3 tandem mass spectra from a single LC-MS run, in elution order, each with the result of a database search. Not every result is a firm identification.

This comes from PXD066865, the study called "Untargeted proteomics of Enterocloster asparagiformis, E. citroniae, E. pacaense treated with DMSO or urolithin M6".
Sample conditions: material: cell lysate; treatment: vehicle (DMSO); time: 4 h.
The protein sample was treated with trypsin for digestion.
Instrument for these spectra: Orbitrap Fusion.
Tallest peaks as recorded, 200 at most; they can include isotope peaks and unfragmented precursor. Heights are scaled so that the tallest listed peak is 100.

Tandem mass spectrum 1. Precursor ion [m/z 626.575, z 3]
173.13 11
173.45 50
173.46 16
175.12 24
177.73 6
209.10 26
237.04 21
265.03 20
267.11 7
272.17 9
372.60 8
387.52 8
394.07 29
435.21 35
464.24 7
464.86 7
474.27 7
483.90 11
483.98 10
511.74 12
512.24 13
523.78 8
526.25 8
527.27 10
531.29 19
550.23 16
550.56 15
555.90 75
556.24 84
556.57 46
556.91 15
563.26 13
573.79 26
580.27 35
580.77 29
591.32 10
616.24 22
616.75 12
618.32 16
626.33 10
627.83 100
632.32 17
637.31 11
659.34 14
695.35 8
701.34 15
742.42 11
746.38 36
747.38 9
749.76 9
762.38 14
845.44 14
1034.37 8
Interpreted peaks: -
Suggested sequence: unassigned

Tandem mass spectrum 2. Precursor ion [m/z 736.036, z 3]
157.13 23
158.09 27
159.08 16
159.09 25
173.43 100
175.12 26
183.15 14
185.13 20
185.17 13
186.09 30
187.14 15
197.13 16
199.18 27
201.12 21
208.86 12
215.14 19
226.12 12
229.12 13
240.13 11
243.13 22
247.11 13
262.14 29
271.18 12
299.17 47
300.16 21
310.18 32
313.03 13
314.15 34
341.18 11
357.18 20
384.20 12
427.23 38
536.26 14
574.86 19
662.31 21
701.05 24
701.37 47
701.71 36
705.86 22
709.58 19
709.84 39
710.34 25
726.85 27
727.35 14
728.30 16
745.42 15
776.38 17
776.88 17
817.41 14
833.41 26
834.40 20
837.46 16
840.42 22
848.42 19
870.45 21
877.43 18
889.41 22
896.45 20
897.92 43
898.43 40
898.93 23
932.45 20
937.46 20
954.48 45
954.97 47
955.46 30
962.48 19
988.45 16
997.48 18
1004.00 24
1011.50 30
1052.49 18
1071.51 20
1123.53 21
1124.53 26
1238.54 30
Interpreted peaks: y2+ = 262.14 | y8+ = 937.46 | y9+ = 1052.49 | y10+ = 1123.53 | y11+ = 1238.54 | y13++ = 726.85 | y14++ = 776.38 | y15++ = 833.41 | y16++ = 897.92 | y17++ = 954.48 | b2+ = 186.09 | b3+ = 299.17 | y16-NH3++ = 889.41 | b8-H2O+ = 837.46 | a2+ = 158.09 | a3+ = 271.18 | internal LDA = 300.16 | internal LEN = 357.18 | y13++ iso1 = 727.35 | y14++ iso1 = 776.88 | y16++ iso1 = 898.43 | y16++ iso2 = 898.93 | y17++ iso1 = 954.97 | y17++ iso2 = 955.46 | y10+ iso1 = 1124.53
Suggested sequence: NALLENVTLDADGKIDFDDK - 99%

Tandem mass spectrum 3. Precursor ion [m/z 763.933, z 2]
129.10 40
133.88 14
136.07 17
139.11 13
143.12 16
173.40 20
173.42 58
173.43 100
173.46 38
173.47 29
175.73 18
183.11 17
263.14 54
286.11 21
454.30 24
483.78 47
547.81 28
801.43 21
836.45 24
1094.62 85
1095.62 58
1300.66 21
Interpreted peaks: y2+ = 263.14 | b5+ = 454.30 | b11+ = 1094.62 | b9-NH3+ = 836.45 | a2+ = 143.12 | b11+ iso1 = 1095.62
Suggested sequence: AVGLLGNDLLQVAFP - 60%